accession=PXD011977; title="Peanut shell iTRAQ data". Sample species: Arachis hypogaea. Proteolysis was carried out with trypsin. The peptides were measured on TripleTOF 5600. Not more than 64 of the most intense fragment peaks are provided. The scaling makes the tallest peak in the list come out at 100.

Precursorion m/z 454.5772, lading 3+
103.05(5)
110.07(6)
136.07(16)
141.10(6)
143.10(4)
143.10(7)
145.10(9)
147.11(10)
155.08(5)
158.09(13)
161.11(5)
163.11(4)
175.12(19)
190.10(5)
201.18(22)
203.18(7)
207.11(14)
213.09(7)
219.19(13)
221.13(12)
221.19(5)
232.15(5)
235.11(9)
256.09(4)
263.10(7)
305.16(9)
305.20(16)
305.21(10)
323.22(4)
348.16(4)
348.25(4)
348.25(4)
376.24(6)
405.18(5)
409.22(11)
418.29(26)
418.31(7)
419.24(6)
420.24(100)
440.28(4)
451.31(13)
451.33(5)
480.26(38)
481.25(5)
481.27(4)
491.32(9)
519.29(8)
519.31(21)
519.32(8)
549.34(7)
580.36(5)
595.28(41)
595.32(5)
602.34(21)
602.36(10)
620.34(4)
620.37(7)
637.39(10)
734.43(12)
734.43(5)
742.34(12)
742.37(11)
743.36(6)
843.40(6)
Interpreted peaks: 158.09 = y1-17, 175.12 = y1, 207.11 = internal SF-28, 235.11 = internal SF, 263.10 = internal FD, 305.16 = y2-17, 409.22 = y3, 420.24 = b1, 480.26 = y4, 491.32 = a2, 519.31 = b2, 595.28 = y5, 602.34 = b3-18, 742.34 = y6, 843.40 = y7
Sequence: [+304.2054]-DVTFDASFR
Certainty: very high
Could also be: none
Mods: an iTRAQ 8-plex tag on the N-terminus; Theoretical neutral mass: 1360.6930 Da; Mass error: +12.3 ppm; Backbone bonds with an ion: 7 of 8; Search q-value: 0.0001; Protein's organism: Arachis hypogaea; Measured neutral mass: 1360.710 Da